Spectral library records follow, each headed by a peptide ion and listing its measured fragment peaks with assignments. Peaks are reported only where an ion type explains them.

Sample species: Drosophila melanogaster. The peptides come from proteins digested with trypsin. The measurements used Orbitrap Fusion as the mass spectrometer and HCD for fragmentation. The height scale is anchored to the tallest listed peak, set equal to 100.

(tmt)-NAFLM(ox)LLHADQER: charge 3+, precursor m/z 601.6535
```text
[675.402, 100] [b4+];
[110.071, 76] [immonium H];
[755.341, 71] [y6+];
[562.318, 71] [b3+];
[618.283, 69] [y5+];
[758.439, 51] [b5-CH4SO+];
[230.169, 50] [intact tag];
[415.250, 50] [b2+];
[120.081, 48] [immonium F];
[378.175, 35] [y6++];
[432.219, 34] [y3+];
[868.427, 34] [y7+];
[822.438, 33] [b5+];
[175.119, 28] [y1+];
[547.247, 21] [y4+];
[935.520, 17] [b6+];
[1064.546, 14] [y9-CH4SO+];
[158.092, 14] [y1-NH3+];
[534.324, 14] [a3+];
[984.608, 14] [b7-CH4SO+];
[387.257, 10] [a2+];
[251.150, 7] [int(LH)]
```
Probability: 99%

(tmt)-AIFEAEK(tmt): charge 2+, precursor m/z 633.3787
```text
[230.170, 100] [intact tag];
[301.207, 39] [b1+];
[376.275, 24] [y1+];
[852.466, 21] [y5+];
[414.291, 21] [b2+];
[690.402, 18] [b4+];
[273.212, 17] [a1+];
[576.356, 15] [y3+];
[561.359, 14] [b3+];
[120.081, 12] [immonium F];
[965.550, 11] [y6+];
[705.399, 11] [y4+];
[761.440, 10] [b5+];
[505.319, 10] [y2+];
[386.296, 10] [a2+];
[890.481, 10] [b6+];
[662.409, 5] [a4+]
```
Probability: 99%

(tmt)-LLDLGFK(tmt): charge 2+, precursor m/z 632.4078
```text
[230.170, 100] [intact tag];
[571.365, 57] [b3+];
[693.449, 39] [y4+];
[376.276, 38] [y1+];
[343.254, 37] [b1+];
[315.259, 31] [a1+];
[120.081, 28] [immonium F];
[808.479, 21] [y5+];
[580.366, 21] [y3+];
[921.557, 17] [y6+];
[741.471, 16] [b5+];
[456.337, 16] [b2+]
```
Probability: 99%

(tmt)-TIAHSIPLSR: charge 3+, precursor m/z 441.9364
```text
[110.071, 100] [immonium H];
[515.339, 43] [b3+];
[472.287, 36] [y4+];
[230.169, 25] [intact tag];
[444.301, 18] [b2+];
[175.119, 14] [y1+];
[331.217, 12] [b1+];
[183.149, 9] [int(IP-CO)];
[326.702, 8] [b4++];
[672.401, 7] [y6+];
[455.260, 7] [y4-NH3+];
[211.144, 6] [int(IP)];
[158.092, 6] [y1-NH3+];
[361.213, 6] [b5-H2O++];
[416.307, 5] [a2+];
[112.087, 4] [immonium R-NH3];
[585.372, 4] [y5+];
[370.217, 4] [b5++];
[245.124, 4] [y2-NH3+];
[375.235, 4] [y3+];
[225.098, 3] [int(HS)];
[358.208, 3] [y3-NH3+];
[454.276, 3] [y4-H2O+];
[298.174, 3] [int(SIP)];
[262.151, 2] [y2+];
[487.346, 2] [a3+]
```
Probability: 99%

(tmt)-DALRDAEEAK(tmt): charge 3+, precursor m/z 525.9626
```text
[230.170, 100] [intact tag];
[376.275, 49] [y1+];
[783.418, 37] [b5-NH3+];
[447.312, 37] [y2+];
[616.345, 33] [y9++];
[416.233, 27] [b2+];
[576.355, 24] [y3+];
[529.318, 23] [b3+];
[345.196, 21] [b1+];
[400.726, 17] [b5++];
[705.396, 13] [y4+];
[854.456, 13] [b6-NH3+];
[776.432, 13] [y5+];
[891.464, 13] [y6+];
[500.766, 11] [b7++];
[565.286, 11] [b8++];
[668.391, 10] [b4-NH3+];
[558.344, 8] [y3-H2O+];
[343.213, 8] [b4++];
[392.213, 8] [b5-NH3++];
[112.087, 7] [immonium R-NH3];
[388.238, 7] [a2+];
[501.323, 6] [a3+];
[983.499, 6] [b7-NH3+]
```
Probability: 99%